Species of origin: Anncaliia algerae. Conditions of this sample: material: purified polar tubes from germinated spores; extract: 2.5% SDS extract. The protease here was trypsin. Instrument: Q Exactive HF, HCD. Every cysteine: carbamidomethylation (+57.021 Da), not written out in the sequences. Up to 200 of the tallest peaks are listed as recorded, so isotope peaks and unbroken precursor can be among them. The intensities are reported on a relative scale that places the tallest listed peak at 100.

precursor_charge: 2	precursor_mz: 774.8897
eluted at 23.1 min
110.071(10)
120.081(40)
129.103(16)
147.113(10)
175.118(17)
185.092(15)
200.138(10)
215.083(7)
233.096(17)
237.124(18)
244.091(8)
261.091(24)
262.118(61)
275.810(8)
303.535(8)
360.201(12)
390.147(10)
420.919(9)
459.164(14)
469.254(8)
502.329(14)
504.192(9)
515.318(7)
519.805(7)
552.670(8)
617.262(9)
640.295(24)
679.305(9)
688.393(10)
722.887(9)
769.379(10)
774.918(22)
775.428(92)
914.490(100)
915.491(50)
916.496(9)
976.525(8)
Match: EMFNIPEGENIKK (90%)
Chemical formula: C68H109N17O22S | Theoretical neutral mass: 1547.7654 Da | Protein: 40S ribosomal protein S6 (H312_01338, A0A059F238) | Taxon: Anncaliia algerae | Observed mass: 1547.765 Da | Order taken from the database: E1-M2, F3-I5, P6-E7, G8-E9, N10-K12
Fragment ions:
147.113  y1
502.329  y4
688.393  y6
914.490  y8
261.091  b2
129.103  y1-H2O
390.147  b3-H2O
504.192  b4-H2O
617.262  b5-H2O
233.096  a2
244.091  int(EN)
262.118  int(FN)
640.295  int(PEGENI)
120.081  F immonium
915.491  y8 M+1
916.496  y8 M+2